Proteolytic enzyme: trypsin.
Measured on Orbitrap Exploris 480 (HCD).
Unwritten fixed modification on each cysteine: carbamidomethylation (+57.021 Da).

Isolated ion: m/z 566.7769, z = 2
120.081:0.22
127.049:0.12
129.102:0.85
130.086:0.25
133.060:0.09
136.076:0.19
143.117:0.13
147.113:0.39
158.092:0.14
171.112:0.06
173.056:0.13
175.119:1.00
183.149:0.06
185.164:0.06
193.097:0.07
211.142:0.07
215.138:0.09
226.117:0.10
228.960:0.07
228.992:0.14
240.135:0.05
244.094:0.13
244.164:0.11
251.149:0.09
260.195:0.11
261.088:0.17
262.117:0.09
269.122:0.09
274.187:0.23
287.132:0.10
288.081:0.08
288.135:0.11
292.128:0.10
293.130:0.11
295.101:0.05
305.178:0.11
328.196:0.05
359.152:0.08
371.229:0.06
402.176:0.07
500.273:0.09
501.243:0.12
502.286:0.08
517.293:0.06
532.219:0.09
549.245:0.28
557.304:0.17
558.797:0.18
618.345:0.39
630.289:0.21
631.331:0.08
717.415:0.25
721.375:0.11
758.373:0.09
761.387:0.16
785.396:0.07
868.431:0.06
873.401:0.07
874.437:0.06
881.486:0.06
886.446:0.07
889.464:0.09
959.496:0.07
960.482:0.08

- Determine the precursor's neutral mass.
  1131.539 Da, obtained as 2 × (m/z − 1.00728).

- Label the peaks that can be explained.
  147.113 y1 | 260.195 y2 | 517.293 y4 | 618.345 y5 | 717.415 y6 | 960.482 y8 | 173.056 b2 | 288.081 b3 | 129.102 y1-H2O | 130.086 y1-NH3 | 371.229 y3-H2O | 500.273 y4-NH3

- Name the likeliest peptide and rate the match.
  GDDQVTQELK
Certainty: 0.99
Other possibilities: nothing close